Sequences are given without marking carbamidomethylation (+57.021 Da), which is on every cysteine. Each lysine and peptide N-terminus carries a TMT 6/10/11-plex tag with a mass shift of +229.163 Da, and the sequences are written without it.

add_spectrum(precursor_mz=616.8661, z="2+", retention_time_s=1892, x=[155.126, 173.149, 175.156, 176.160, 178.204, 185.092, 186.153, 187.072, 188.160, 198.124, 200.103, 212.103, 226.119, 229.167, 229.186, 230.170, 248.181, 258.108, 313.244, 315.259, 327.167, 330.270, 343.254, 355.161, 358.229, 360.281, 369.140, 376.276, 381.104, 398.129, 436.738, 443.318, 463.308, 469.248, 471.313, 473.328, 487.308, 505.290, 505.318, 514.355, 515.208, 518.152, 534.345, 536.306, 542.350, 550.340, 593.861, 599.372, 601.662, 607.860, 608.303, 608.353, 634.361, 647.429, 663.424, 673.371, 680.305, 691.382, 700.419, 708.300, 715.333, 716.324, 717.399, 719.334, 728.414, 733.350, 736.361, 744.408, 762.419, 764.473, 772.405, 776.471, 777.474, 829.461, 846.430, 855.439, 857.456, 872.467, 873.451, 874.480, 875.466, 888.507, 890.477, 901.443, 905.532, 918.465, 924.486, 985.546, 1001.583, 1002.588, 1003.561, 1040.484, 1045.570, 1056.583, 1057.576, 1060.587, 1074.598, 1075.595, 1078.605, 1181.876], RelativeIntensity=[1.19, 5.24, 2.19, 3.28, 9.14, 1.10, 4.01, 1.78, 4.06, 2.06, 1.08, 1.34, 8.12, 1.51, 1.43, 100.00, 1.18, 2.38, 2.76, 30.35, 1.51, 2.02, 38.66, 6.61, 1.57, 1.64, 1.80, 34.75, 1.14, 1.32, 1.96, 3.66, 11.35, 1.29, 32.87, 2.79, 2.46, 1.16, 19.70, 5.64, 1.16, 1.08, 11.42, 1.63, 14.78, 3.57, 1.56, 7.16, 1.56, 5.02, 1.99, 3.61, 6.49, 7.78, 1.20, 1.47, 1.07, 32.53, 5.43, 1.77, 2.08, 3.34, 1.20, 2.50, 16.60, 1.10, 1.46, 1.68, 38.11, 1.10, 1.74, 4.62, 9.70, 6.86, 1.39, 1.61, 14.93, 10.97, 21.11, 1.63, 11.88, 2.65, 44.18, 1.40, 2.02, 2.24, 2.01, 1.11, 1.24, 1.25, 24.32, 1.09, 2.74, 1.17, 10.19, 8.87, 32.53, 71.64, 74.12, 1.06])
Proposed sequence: IQAGEEK, 0.99
PTMs: only the fixed ones; Theoretical neutral mass: 1231.7178 Da; Precursor mass error: -0.1 ppm; Matched intensity: 56%; Bond coverage: 6 of 6; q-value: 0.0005; Species: Mus musculus; Order taken from the database: none
Ions assigned: 187.07: int GE, 200.10: int QA, 230.17: tag ion, 258.11: int AGE, 315.26: a1, 343.25: b1, 376.28: y1, 436.74: y6-18(2+), 443.32: a2, 471.31: b2, 487.31: y2-18, 505.32: y2, 514.36: a3, 542.35: b3, 599.37: b4, 607.86: p-18(2+), 608.35: p-17(2+), 634.36: y3, 673.37: y4-18, 691.38: y4, 700.42: a5, 728.41: b5, 744.41: y5-18, 762.42: y5, 829.46: a6, 857.46: b6, 872.47: y6-18, 873.45: y6-17, 890.48: y6

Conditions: Species of origin: Mus musculus. Sample details: run type: fraction series; material: liver; genotype: Hlcs floxed; time: 24 h fasted; tmt mix: eGFP-injected control and iCre-injected Hlcs liver knockout; fraction: 14. Protease for the digest: trypsin. MS2 spectra: HCD, acquired on Orbitrap Fusion Lumos.